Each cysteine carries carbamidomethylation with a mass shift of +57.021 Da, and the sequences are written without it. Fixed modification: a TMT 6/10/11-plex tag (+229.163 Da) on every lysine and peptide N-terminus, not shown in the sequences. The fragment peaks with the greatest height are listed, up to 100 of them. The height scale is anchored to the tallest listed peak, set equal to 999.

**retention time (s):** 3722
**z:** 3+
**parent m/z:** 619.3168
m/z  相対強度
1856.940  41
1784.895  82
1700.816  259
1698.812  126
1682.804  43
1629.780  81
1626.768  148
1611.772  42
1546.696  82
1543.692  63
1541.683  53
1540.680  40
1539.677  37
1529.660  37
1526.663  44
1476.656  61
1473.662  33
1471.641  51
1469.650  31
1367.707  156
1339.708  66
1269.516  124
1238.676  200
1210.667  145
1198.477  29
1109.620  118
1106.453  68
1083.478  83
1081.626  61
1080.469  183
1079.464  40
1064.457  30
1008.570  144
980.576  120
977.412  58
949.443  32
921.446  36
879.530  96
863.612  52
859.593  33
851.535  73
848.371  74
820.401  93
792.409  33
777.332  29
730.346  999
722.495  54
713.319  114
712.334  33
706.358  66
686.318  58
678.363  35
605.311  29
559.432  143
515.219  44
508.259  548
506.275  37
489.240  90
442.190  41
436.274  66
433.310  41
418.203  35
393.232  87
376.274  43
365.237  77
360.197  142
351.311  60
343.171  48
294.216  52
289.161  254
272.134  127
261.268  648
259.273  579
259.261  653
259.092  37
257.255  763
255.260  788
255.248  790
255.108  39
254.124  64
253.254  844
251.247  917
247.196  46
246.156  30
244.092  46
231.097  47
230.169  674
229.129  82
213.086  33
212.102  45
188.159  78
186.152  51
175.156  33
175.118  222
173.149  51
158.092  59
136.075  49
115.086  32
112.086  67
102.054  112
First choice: KYEETEEENRA (prob. 0.90)
Molecular formula: C73[13C]8H128N18[15N]2O29; Precursor error: -4.3 ppm; Intensity explained: 18%; Bonds covered: 8 of 10; Protein: Choline transporter-like protein (MGAL_10B058300, A0A8B6H7S9); Position in protein: 306-316; Observed mass: 1854.929 Da; Residues the ladder does not order: R10-A11
What each peak is:
| m/z | ion |
|---|---|
| 246.156 | y2 |
| 360.197 | y3 |
| 489.240 | y4 |
| 848.371 | y7 |
| 977.412 | y8 |
| 1106.453 | y9 |
| 1269.516 | y10 |
| 294.216 | b1²⁺ |
| 879.530 | b3 |
| 1008.570 | b4 |
| 1109.620 | b5 |
| 1367.707 | b7 |
| 229.129 | y2-NH3 |
| 343.171 | y3-NH3 |
| 559.432 | a1 |
| 722.495 | a2 |
| 851.535 | a3 |
| 980.576 | a4 |
| 1081.626 | a5 |
| 1339.708 | a7 |
| 102.054 | E immonium |
| 112.086 | R-NH3 immonium |
| 136.075 | Y immonium |
| 230.169 | tag ion |

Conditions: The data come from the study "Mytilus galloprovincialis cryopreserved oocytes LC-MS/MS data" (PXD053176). This sample is of Mytilus galloprovincialis origin. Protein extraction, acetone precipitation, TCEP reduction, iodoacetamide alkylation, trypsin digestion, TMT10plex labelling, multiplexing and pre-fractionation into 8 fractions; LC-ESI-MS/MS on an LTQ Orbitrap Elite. Recorded for this sample: material: oocytes; multiplexed conditions: seawater control, DMSO 1.5 M, ethylene glycol 1.5 M, each cryoprotectant with flash freezing or monitored slow freezing; fraction: 1. The digestion used trypsin. Instrument used: LTQ Orbitrap Elite.